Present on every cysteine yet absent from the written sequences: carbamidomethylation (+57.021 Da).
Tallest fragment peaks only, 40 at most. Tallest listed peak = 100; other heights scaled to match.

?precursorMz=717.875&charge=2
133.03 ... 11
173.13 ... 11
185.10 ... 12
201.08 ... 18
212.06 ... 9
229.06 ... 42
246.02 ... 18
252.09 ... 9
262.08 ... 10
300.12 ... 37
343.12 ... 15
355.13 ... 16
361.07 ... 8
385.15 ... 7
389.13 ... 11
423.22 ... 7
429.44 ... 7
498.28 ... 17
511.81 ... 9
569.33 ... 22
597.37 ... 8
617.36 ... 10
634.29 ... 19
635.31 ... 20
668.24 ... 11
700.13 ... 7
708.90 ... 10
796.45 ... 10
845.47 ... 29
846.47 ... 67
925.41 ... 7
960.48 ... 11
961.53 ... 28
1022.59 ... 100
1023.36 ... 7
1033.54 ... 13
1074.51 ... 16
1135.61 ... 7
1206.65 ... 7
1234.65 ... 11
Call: VEALPEQVAPESR[+10.0083]
Reliability: 99%
Molecular formula: C55[13C]6H101N13[15N]4O22
Calculated monoisotopic mass: 1433.7390 Da
Explained intensity: 46%
Bond coverage: 8 of 12
Protein match: Nucleus accumbens-associated protein 1 (NACC1, Q96RE7)
Protein's organism: Homo sapiens
Neutral mass: 1433.735 Da
Fragment assignments:
y1	185.10
a2	201.08
b2-NH3	212.06
b2	229.06
b3	300.12
a4	385.15
y4	498.28
y9²⁺	511.81
y5	569.33
y6 or y12²⁺	668.24
p-H2O²⁺	708.90
y7	796.45
y8	925.41
y9	1022.59
y11	1206.65

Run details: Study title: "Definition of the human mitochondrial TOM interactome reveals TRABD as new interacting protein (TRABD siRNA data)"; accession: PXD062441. Taxon: Homo sapiens. Recorded for this sample: strain: HEK293 Flp-In T-REx; material: whole cell lysate; medium: SILAC DMEM high glucose with 10% dialyzed FBS; time: 72 h after siRNA transfection; silac mix: TRABD siRNA versus non-targeting siRNA. The proteins had been digested by trypsin. Spectra were recorded on Orbitrap Ascend using HCD fragmentation. The fragment scans are low resolution (about ±0.5 m/z).